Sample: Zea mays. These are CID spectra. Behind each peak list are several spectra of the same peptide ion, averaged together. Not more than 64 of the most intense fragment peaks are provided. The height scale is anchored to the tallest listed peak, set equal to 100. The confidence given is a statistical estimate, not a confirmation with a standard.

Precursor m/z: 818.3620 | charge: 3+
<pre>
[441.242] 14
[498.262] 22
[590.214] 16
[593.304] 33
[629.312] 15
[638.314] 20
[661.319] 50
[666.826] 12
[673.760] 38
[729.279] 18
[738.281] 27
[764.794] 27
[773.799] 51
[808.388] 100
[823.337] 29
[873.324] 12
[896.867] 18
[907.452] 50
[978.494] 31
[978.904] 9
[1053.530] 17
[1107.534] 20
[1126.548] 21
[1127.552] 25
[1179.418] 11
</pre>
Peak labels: y(4) at 441.242, y(5) +G at 498.262, y(6) +Y at 661.319, y(7) +F at 808.388, y(8) +V at 907.452, y(9) +A at 978.494, y(10) +E at 1107.534, y(12)++ +PA at 638.314, y(13)++ +G at 666.826, b(7) at 873.324, b(12)++ at 673.760, b(13)++ +E at 738.281, b(14)++ +A at 773.799, b(15)++ +V at 823.337, b(16)++ +F at 896.867, y(12)-H2O++ at 629.312, b(13)-H2O++ at 729.279, b(14)-H2O++ at 764.794
What it could be:
1. EDDNHVYM[Oxidation]TGPAEAVFYGSVVH (confidence 90%)
Molecular formula: C108H153N27O37S; Calculated mass: 2452.0641 Da; Intensity explained: 81%